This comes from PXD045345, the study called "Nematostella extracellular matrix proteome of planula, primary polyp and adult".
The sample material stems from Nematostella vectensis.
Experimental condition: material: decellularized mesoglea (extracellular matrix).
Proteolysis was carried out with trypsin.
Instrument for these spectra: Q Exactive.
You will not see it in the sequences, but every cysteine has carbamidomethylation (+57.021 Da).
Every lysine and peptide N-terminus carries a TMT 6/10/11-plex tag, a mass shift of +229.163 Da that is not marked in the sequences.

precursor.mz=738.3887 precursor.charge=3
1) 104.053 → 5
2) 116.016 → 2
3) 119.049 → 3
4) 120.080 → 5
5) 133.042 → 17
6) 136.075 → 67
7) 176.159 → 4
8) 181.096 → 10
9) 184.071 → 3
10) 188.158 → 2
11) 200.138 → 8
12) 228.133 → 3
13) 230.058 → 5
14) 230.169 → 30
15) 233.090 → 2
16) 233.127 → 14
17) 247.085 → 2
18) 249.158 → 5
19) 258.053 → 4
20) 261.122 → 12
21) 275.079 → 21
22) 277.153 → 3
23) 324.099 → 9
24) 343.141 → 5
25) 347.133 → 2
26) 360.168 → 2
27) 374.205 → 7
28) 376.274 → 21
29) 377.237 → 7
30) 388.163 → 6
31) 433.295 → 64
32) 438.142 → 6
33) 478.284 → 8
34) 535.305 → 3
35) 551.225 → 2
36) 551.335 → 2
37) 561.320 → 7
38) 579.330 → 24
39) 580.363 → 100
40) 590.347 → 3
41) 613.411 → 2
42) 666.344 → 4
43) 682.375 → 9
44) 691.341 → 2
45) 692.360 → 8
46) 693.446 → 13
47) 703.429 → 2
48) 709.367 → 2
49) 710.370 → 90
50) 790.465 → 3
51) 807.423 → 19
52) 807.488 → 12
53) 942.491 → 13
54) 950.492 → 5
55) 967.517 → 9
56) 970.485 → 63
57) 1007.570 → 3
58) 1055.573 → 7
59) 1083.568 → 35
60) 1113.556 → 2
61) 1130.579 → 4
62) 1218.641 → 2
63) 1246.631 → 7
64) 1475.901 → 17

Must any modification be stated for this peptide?
No modification to report.

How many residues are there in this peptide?
Number of residues: 14.

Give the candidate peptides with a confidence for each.
FTTMPYLYCNIFGK
Confidence in the match: 99%

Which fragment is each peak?
104.053 M immonium
120.080 F immonium
133.042 C(cam) immonium
136.075 Y immonium
200.138 NI-CO internal
228.133 NI internal
230.169 cleaved tag
233.127 PY-CO internal
247.085 CN-CO internal
249.158 YL-CO internal
261.122 PY internal
275.079 CN internal
277.153 YL internal
324.099 YC internal
374.205 PYL internal
376.274 y1
377.237 b1
388.163 CNI internal
433.295 y2
438.142 YCN internal
478.284 b2
551.225 LYCN internal
551.335 a3
561.320 b3-H2O
579.330 b3
580.363 y3
682.375 a4
692.360 b4-H2O
693.446 y4
710.370 b4
790.465 y5-NH3
807.423 b5
807.488 y5
942.491 a6
950.492 y6-NH3
967.517 y6
970.485 b6
1055.573 a7
1083.568 b7
1113.556 y7-NH3
1130.579 y7
1218.641 a8
1246.631 b8

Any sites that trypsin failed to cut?
Zero missed sites.